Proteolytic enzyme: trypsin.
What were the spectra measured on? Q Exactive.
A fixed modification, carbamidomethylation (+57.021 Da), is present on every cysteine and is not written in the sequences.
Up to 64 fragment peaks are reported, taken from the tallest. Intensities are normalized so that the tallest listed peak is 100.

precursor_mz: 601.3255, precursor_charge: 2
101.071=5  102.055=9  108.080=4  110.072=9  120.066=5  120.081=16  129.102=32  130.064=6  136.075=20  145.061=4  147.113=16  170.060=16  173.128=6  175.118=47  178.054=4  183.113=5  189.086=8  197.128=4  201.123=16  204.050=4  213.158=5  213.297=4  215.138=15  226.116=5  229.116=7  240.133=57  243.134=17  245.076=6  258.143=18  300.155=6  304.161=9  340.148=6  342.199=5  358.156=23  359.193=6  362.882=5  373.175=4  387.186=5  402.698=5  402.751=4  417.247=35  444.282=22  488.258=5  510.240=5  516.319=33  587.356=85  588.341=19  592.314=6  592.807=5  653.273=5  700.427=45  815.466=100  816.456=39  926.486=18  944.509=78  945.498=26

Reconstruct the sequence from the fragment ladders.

Precursor m/z 601.3255, charge 2+, neutral mass 1200.636 Da.

Reading from the C-terminal end, the y series starts at water plus a proton (19.018):
y1 175.118: +156.100 = R
y2 304.161: +129.043 = E
y3 417.247: +113.086 = L/I
y4 516.319: +99.072 = V
y5 587.356: +71.037 = A
y6 700.427: +113.071 = L/I
y7 815.466: +115.039 = D
y8 944.509: +129.043 = E
Taking the last y ion from MH+ leaves 257.13 = tentatively A + W, or E + K, or R + T, order unknown

b-ion ladder, read starting at the N-terminus, from a single proton (1.007):
b2 145.061: +144.054 = tentatively G + S, order unknown
b3 258.143: +113.082 = L/I
b4 387.186: +129.043 = E

Sequence with mass gaps: [144.054 Da]LEDLAVLER. L = Leu or Ile.

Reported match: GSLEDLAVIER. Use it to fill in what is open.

144.054 = GS (calculated 144.053)
The whole peptide comes to 1200.635 Da, against 1200.636 measured.

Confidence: 99%
Annotation: 102.055 (E immonium); 145.061 (b2); 173.128 (internal SL-CO); 175.118 (y1); 183.113 (internal SL-H2O); 201.123 (internal SL); 213.158 (internal VI); 215.138 (internal LE-CO); 240.133 (b3-H2O); 243.134 (internal LE); 245.076 (internal ED); 258.143 (b3); 300.155 (internal DLA); 304.161 (y2); 359.193 (a4); 387.186 (b4); 417.247 (y3); 516.319 (y4); 587.356 (y5); 592.314 (precursor-H2O++); 592.807 (precursor-NH3++); 700.427 (y6); 815.466 (y7); 926.486 (y8-H2O); 944.509 (y8)